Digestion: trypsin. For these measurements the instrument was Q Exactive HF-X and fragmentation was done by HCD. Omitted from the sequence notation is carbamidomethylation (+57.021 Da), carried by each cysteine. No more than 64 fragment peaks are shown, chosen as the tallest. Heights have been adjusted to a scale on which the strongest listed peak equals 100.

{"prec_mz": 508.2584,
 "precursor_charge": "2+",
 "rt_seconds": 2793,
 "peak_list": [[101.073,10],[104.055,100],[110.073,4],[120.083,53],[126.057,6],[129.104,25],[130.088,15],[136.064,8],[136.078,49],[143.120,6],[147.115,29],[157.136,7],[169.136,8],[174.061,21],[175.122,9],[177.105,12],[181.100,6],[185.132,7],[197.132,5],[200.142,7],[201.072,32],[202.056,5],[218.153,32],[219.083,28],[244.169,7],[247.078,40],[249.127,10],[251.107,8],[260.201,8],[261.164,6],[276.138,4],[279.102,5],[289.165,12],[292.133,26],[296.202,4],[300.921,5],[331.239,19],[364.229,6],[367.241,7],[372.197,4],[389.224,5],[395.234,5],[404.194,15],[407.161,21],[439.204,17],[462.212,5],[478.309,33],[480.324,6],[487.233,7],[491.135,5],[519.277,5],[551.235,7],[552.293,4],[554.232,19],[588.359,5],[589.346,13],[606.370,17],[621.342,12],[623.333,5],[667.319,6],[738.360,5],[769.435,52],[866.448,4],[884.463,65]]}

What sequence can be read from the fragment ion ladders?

The neutral mass of the precursor (m/z 508.2584, 2+) is 1014.502 Da.

For the y series, read from the C-terminus and start from water plus a proton (19.018):
y1 147.115: +128.097 = K
y2 218.153: +71.038 = A
y3 331.239: +113.086 = L/I
y4 478.309: +147.070 = F
y5 606.370: +128.061 = Q
y6 769.435: +163.065 = Y
y7 884.463: +115.028 = D
What remains between the final y ion and the whole peptide (MH+)? 131.05 = M

Calculated mass 1014.484 Da; matched peptide MDYQFLAK. Telling L from I takes more than these masses.

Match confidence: almost certain
Peaks accounted for:
  101.073 imm. Q
  104.055 imm. M
  120.083 imm. F
  129.104 y1-H2O
  130.088 y1-NH3
  136.078 imm. Y
  147.115 y1
  157.136 internal-LA-CO
  185.132 internal-LA
  200.142 y2-H2O
  218.153 y2
  219.083 a2
  247.078 b2
  251.107 internal-DY-CO
  261.164 internal-FL
  276.138 internal-QF
  279.102 internal-DY
  292.133 internal-YQ
  331.239 y3
  389.224 internal-QFL
  407.161 internal-DYQ
  439.204 internal-YQF
  478.309 y4
  552.293 internal-YQFL
  554.232 internal-DYQF
  589.346 y5-NH3
  606.370 y5
  769.435 y6
  866.448 y7-H2O
  884.463 y7